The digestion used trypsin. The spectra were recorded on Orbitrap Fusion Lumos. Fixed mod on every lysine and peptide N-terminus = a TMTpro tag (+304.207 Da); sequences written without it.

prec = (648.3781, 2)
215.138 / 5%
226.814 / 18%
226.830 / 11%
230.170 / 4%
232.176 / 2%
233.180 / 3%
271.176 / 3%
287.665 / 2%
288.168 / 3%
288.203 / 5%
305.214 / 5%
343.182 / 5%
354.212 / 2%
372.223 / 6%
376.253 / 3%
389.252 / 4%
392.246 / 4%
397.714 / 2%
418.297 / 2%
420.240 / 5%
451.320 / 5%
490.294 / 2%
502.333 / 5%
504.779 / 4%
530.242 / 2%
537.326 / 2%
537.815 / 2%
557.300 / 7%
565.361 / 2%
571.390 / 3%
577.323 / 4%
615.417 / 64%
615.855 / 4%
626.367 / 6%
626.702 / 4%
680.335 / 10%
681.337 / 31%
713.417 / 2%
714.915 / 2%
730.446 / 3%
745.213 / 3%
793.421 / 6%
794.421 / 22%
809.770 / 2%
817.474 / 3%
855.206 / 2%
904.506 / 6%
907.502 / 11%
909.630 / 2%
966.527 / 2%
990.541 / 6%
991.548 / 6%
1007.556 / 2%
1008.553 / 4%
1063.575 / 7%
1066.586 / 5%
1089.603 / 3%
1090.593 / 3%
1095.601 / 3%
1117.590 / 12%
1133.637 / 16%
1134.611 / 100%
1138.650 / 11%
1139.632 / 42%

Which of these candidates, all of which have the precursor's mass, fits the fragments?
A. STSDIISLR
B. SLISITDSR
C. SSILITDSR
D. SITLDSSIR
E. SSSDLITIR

Best fit: E
Matched b and y ion counts: 4 for A, 2 for B, 3 for C, 4 for D and 12 for E.

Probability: 99%
Fragment annotation: {"288.203": "y_2", "389.252": "y_3", "502.333": "y_4", "615.417": "y_5", "730.446": "y_6", "817.474": "y_7", "904.506": "y_8", "392.246": "b_1", "681.337": "b_4", "794.421": "b_5", "907.502": "b_6", "1008.553": "b_7", "271.176": "y_2-17", "372.223": "y_3-17", "713.417": "y_6-17", "990.541": "b_7-18", "305.214": "tag ion", "991.548": "b_7-18 isotope"}